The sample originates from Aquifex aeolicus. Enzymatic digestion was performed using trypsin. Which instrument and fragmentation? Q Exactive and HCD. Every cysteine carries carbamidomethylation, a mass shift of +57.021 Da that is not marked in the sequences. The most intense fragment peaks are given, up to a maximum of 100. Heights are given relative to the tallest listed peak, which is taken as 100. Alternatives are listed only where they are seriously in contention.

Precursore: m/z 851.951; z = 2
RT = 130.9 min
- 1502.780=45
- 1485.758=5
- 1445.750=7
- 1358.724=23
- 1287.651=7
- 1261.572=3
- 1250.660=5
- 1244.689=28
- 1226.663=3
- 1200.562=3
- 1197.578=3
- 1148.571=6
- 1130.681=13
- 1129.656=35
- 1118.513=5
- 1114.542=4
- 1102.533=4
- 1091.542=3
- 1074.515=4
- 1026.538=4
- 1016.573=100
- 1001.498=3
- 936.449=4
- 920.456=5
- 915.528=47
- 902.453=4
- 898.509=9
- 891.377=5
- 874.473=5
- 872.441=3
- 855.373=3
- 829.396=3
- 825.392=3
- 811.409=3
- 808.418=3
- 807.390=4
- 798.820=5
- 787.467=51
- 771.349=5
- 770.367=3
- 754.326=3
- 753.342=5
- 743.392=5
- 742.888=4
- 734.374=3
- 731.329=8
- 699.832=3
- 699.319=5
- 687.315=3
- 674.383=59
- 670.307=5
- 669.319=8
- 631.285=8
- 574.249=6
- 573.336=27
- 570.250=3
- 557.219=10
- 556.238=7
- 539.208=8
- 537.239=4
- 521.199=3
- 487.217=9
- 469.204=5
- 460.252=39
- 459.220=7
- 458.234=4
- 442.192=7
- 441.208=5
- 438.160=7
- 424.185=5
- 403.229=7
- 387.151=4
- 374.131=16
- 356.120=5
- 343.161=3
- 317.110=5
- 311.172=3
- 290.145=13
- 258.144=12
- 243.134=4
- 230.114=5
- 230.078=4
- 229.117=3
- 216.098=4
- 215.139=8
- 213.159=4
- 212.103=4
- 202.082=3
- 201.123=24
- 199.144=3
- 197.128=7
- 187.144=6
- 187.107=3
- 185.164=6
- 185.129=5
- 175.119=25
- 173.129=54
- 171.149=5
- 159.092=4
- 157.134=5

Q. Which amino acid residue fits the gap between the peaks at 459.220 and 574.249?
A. Delta = 115.029; match: aspartate (D) (residue mass 115.027).

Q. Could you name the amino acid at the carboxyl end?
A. R, that is, arginine.

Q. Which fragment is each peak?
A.
y1: 175.119
y2: 290.145
y3: 403.229
y4: 460.252
y5: 573.336
y6: 674.383
y7: 787.467
y8: 915.528
y9: 1016.573
y10: 1129.656
y11: 1244.689
y12: 1358.724
y13: 1445.750
y14: 1502.780
b2: 201.123
b3: 258.144
b5: 459.220
b6: 574.249
y11-H2O: 1226.663
y14-NH3: 1485.758
y14-H2O²⁺: 742.888
b5-H2O: 441.208
b5-NH3: 442.192
b6-H2O: 556.238
b6-NH3: 557.219
b7-H2O: 669.319
b7-NH3: 670.307
b8-H2O: 770.367
b8-NH3: 771.349
a2: 173.129
internal-LT-CO: 187.144
internal-LT-H2O: 197.128
internal-SN: 202.082
internal-TQ-H2O: 212.103
internal-LT: 215.139
internal-DL: 229.117
internal-ND: 230.078
internal-TQ: 230.114
internal-SND: 317.110
internal-NDL: 343.161
internal-GSND: 374.131
y14-H2O²⁺+i: 743.392

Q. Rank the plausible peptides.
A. SIGSNDLTQLTLGLDR
ID confidence: high, 99%